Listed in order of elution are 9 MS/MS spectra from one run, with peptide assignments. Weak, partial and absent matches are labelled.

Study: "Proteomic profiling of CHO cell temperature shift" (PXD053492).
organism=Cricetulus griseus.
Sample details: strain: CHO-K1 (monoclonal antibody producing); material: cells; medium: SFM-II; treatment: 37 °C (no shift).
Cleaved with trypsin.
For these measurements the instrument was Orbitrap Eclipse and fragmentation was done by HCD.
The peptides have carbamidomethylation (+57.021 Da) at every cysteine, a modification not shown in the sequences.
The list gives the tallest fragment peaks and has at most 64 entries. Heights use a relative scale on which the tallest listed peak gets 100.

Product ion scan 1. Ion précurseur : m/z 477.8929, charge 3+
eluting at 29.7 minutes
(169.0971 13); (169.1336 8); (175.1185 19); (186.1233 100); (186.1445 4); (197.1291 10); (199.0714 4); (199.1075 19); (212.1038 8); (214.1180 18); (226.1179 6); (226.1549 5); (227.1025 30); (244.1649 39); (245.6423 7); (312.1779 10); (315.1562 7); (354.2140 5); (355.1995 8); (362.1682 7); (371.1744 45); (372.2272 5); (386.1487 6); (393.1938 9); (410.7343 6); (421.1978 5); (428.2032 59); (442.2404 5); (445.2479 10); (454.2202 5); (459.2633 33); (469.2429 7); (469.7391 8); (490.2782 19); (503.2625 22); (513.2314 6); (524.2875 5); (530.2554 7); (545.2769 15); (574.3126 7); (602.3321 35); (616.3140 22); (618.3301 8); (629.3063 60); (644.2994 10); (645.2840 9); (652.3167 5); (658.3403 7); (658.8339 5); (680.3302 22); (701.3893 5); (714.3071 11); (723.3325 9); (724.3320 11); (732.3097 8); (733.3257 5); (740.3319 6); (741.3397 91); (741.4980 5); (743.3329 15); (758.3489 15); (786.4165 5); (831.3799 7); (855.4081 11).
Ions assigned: none made
Best candidate: not identified

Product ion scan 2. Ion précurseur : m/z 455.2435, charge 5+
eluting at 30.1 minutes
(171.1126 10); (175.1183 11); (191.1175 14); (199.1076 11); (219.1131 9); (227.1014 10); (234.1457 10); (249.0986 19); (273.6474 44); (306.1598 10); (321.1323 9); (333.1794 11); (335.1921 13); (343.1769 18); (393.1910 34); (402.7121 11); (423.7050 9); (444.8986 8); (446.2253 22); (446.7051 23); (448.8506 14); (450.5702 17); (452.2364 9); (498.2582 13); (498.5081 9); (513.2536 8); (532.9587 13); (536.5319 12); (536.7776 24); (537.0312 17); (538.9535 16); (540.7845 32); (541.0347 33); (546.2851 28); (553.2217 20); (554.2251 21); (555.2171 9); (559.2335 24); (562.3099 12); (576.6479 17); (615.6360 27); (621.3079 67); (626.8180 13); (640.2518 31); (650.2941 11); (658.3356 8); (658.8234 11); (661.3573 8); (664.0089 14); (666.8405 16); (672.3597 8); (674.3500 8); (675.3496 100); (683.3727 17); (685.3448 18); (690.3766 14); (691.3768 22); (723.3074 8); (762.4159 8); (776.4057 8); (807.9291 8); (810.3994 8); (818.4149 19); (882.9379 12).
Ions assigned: none made
Best candidate: unassigned

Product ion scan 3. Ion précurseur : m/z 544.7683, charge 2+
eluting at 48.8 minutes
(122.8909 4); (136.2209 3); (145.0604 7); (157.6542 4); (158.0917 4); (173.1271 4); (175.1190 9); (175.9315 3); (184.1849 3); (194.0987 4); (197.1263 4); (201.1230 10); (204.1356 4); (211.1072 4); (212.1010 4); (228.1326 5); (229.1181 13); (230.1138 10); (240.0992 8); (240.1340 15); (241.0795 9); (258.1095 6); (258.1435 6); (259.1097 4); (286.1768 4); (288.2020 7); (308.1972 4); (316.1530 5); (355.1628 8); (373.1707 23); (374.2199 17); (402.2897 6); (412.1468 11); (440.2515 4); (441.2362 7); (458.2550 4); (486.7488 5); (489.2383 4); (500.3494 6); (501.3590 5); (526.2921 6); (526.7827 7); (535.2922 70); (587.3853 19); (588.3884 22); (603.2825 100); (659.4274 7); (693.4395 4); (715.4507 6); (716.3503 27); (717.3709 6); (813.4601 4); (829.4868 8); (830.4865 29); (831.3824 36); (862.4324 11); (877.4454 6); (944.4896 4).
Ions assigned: none made
Best candidate: no reliable match

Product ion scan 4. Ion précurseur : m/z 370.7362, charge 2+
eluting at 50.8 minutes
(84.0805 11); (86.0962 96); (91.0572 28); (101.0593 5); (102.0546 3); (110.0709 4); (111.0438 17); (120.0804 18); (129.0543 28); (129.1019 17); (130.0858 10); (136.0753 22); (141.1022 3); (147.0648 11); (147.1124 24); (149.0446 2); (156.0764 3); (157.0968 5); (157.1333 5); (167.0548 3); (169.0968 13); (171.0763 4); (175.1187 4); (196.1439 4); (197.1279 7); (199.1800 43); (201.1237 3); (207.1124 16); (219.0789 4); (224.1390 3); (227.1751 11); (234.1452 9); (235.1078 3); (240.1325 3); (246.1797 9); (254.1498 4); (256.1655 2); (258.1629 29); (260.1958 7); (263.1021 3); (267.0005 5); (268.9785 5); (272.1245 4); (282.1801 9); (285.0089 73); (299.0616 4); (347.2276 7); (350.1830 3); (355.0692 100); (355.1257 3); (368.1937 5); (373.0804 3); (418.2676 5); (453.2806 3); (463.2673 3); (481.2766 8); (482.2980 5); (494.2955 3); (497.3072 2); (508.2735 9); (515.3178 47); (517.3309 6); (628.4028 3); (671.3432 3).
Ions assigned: none made
Best candidate: no reliable match

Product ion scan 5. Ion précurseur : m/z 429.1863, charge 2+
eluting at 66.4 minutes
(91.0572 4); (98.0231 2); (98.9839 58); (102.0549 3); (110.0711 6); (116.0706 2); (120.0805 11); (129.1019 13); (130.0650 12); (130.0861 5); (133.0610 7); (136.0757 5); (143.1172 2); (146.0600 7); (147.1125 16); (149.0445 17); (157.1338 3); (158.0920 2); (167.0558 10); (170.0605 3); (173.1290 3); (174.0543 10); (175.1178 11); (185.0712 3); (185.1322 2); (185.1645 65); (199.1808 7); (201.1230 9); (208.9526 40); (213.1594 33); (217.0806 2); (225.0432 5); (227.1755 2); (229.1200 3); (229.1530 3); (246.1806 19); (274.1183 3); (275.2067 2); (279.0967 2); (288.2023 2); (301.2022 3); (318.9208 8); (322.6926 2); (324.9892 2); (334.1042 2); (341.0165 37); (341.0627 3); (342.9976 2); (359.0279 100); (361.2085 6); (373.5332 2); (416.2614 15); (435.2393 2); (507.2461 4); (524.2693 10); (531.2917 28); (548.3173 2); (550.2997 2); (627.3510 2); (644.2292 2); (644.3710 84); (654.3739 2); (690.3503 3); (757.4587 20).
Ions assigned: none made
Best candidate: none found

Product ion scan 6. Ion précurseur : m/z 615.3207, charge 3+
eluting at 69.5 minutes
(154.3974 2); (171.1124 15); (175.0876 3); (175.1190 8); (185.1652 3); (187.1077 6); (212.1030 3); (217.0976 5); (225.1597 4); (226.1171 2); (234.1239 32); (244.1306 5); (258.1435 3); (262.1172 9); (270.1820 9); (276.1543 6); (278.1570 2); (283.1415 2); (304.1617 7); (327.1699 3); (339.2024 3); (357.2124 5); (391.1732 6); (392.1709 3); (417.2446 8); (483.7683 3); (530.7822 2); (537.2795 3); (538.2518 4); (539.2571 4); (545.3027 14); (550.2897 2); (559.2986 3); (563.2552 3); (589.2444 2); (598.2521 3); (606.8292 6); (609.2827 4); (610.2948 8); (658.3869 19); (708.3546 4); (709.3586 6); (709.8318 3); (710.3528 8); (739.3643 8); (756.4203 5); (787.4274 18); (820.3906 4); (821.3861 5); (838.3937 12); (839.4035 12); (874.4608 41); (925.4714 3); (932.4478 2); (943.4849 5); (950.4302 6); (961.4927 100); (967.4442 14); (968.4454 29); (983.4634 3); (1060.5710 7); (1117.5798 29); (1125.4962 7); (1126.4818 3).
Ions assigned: none made
Best candidate: unknown

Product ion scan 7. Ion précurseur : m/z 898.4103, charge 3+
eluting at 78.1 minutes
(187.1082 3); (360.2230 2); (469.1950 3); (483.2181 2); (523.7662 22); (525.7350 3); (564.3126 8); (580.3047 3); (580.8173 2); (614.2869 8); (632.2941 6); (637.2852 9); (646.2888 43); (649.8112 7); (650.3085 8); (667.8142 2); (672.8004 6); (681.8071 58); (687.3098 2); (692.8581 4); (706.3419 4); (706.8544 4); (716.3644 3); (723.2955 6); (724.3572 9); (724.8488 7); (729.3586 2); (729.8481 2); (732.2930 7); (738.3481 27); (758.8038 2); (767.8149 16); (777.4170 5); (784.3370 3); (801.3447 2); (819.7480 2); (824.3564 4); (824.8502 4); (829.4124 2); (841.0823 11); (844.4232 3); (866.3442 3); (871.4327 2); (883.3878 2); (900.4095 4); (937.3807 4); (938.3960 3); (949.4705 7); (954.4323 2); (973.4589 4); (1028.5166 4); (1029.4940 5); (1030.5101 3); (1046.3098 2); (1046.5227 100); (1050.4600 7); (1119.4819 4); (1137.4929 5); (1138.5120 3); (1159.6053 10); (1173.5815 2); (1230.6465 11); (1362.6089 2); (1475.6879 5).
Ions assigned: none made
Best candidate: none found

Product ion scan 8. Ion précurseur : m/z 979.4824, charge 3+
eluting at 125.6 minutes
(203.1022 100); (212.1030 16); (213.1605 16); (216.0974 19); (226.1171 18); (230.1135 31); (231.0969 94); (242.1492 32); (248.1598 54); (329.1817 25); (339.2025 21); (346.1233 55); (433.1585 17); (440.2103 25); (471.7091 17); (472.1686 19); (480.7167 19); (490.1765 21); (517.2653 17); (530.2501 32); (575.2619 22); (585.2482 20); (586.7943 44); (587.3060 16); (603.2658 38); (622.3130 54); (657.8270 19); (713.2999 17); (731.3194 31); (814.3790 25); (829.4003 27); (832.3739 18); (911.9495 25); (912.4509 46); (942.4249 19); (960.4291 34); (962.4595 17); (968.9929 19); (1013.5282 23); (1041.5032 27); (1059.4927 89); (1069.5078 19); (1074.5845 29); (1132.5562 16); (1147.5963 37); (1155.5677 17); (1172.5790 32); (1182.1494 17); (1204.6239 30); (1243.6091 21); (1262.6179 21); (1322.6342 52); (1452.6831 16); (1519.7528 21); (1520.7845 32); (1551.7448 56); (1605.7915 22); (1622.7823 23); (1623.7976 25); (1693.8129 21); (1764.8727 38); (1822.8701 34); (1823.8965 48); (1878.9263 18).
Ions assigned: none made
Best candidate: not identified

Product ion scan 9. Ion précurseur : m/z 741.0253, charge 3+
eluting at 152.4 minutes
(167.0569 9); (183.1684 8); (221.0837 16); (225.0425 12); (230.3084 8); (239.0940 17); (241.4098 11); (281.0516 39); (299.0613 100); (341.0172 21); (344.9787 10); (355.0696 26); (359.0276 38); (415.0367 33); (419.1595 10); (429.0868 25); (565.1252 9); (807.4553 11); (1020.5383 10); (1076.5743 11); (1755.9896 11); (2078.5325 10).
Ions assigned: none made
Best candidate: unidentified